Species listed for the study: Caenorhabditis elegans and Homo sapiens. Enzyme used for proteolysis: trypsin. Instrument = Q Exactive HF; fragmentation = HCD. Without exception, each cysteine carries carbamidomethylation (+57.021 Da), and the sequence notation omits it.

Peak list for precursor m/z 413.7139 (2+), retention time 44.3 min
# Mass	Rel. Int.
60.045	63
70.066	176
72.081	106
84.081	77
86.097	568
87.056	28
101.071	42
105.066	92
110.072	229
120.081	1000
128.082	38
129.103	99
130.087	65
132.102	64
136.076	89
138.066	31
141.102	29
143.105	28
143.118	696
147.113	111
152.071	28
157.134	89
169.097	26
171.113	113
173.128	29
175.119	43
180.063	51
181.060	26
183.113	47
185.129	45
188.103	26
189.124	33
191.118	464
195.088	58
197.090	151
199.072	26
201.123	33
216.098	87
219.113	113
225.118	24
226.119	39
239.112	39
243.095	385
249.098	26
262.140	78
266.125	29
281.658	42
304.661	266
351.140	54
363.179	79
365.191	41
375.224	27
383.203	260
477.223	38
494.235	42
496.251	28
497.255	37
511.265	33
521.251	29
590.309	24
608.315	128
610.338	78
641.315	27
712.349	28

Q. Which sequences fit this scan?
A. FAPQHGGL
Match confidence: 0.98

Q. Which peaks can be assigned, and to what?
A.
120.081  F immonium
86.097  L/I immonium
191.118  a2
304.661  y6++
383.203  y4
110.072  H immonium
70.066  P immonium
608.315  y6
219.113  b2
171.113  y2-H2O
363.179  int PQH
132.102  y1
195.088  int HG
101.071  Q immonium
494.235  y5-NH3
365.191  y4-H2O
226.119  int PQ
477.223  int PQHGG
189.124  y2
511.265  y5
141.102  int AP-CO
266.125  int QH
169.097  int AP